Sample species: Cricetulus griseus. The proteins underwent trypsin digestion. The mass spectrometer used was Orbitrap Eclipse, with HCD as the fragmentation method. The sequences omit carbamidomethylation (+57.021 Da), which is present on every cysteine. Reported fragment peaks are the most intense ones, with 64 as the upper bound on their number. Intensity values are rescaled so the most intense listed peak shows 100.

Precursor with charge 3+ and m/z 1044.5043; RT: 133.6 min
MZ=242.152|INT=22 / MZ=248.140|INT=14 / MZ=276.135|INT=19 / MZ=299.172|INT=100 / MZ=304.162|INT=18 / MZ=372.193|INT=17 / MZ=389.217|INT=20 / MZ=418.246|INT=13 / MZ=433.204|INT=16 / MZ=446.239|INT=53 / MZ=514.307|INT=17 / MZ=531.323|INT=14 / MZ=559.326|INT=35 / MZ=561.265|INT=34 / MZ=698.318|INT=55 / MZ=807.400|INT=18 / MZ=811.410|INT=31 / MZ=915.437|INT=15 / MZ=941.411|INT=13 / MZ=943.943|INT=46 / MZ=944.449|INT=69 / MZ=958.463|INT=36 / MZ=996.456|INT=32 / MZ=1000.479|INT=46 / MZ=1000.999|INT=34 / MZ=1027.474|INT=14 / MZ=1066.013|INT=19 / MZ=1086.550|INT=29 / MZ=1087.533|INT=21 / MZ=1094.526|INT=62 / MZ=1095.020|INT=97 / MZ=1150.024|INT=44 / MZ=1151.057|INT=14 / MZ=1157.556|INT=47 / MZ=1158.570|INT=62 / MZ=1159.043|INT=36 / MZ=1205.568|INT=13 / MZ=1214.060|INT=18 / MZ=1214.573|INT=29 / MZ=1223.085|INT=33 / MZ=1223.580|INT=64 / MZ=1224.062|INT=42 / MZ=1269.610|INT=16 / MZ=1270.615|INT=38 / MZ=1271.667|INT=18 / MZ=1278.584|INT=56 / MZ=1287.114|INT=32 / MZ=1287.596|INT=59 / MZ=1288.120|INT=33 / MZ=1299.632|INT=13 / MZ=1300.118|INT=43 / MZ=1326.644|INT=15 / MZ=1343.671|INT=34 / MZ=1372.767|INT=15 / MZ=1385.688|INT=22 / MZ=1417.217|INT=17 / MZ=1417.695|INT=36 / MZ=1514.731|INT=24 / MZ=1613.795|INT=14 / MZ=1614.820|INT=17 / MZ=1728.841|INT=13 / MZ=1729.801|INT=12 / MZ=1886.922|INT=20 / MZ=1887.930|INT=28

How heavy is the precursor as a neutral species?
It is 3130.491 Da, since (m/z − 1.00728) × 3 gives that value.

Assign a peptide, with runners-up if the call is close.
1) GIQFLQEQGMLGTDVEDIAQFLHQEER (99%)

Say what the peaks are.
[(242.152, "internal-IQ"), (248.140, "internal-QF-28"), (276.135, "internal-QF"), (299.172, "b(3)"), (304.162, "y(2)"), (389.217, "internal-IQF"), (418.246, "a(4)"), (433.204, "y(3)"), (446.239, "b(4)"), (559.326, "b(5)"), (561.265, "y(4)"), (698.318, "y(5)"), (807.400, "y(13)^2"), (811.410, "y(6)"), (915.437, "y(15)^2"), (943.943, "y(16)^2"), (944.449, "y(16)^2 isotope"), (958.463, "y(7)"), (1000.479, "y(17)^2"), (1066.013, "y(18)^2"), (1086.550, "y(8)"), (1094.526, "y(19)^2"), (1095.020, "y(19)^2 isotope"), (1150.024, "y(20)-17^2"), (1157.556, "y(9)"), (1158.570, "y(20)^2"), (1214.060, "y(21)-18^2"), (1214.573, "y(21)-17^2"), (1223.085, "y(21)^2"), (1223.580, "y(21)^2 isotope"), (1278.584, "y(22)-17^2"), (1287.114, "y(22)^2"), (1385.688, "y(11)"), (1514.731, "y(12)"), (1613.795, "y(13)"), (1728.841, "y(14)"), (1729.801, "b(16)-17"), (1886.922, "y(16)"), (1887.930, "y(16) isotope")]

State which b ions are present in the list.
b3, b4 and b5.

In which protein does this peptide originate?
ADP ribosylation factor guanine nucleotide exchange factor 2 (Arfgef2, A0A8C2MHG9), residues 668 to 694; it is shared, with other genes numbering 1.

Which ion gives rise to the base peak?
Peak m/z 299.172 -> b(3): the first 3 residues (GIQ), charge 1+.

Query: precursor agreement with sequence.
Error in ppm: -3.8 (calculated m/z 1044.5083).